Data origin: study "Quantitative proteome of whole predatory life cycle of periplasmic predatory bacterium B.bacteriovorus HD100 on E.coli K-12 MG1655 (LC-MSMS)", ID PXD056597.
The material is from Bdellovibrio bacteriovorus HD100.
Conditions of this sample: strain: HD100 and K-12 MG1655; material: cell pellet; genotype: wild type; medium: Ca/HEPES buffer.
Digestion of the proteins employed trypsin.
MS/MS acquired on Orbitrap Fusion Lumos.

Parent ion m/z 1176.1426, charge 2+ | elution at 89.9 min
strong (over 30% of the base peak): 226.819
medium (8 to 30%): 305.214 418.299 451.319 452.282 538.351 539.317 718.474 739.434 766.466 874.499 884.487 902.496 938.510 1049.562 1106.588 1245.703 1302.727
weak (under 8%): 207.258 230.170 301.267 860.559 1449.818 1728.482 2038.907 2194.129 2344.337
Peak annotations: 451.319 is y(1) +K[TMTpro], 538.351 is y(2) +S, 766.466 is y(4) +LD, 938.510 is y(6) +GD, 1245.703 is y(9) +PPI, 1302.727 is y(10) +G, 452.282 is b(1) +[TMTpro]-F, 539.317 is b(2) +S, 739.434 is b(4) +LS, 902.496 is b(5) +Y, 1049.562 is b(6) +F, 1106.588 is b(7) +G, 884.487 is b(5)-H2O, 874.499 is a(5), 305.214 is tag ion
Ranked matches:
- [TMTpro]-FSLSYFGPPIGDLDSK[TMTpro] (99%)
Share of listed intensity explained: 52%
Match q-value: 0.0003
Taxon: Bdellovibrio bacteriovorus
Neutral mass: 2350.271 Da